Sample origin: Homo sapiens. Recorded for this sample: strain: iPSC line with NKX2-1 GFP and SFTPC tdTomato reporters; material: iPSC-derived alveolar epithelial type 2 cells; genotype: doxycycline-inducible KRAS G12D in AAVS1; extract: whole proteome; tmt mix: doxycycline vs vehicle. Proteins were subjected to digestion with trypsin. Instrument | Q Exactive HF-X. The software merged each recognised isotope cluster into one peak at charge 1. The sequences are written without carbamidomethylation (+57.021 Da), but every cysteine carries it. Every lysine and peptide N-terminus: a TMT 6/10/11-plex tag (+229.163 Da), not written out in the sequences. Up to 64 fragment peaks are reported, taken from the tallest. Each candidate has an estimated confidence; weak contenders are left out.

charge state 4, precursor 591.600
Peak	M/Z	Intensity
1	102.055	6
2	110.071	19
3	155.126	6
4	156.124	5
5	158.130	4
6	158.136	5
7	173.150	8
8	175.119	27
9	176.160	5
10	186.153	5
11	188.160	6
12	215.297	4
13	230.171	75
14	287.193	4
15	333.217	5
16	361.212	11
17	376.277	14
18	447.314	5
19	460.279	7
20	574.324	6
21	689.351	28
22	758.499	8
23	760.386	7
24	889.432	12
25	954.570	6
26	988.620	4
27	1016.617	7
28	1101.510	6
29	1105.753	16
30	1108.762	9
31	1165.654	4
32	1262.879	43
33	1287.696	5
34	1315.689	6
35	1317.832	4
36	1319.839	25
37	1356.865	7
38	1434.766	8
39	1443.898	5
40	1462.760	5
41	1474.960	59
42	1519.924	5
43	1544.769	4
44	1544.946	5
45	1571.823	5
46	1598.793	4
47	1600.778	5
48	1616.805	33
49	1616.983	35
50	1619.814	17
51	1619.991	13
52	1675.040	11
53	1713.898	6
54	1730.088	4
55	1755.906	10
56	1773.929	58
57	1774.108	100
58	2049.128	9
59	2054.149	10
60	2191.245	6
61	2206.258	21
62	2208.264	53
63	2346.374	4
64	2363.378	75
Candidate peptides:
1. MVNDAEPDTKKAK - 0.99
Matched intensity: 37%; Bond coverage: 9 of 12; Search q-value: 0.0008; From protein: ATP-dependent RNA helicase DDX18 (DDX18, Q9NVP1); Location: 117-129; Taxon: Homo sapiens; Precursor neutral mass: 2362.371 Da; Order not shown by the fragments: P7-D8, T9-K11
Identified fragments: 376.277: y1, 447.314: y2, 1262.879: y5, 1474.960: y7, 1675.040: y9, 361.212: b1, 460.279: b2, 574.324: b3, 689.351: b4, 760.386: b5, 889.432: b6, 1101.510: b8, 333.217: a1, 2363.378: p, 102.055: immonium E, 230.171: cleaved tag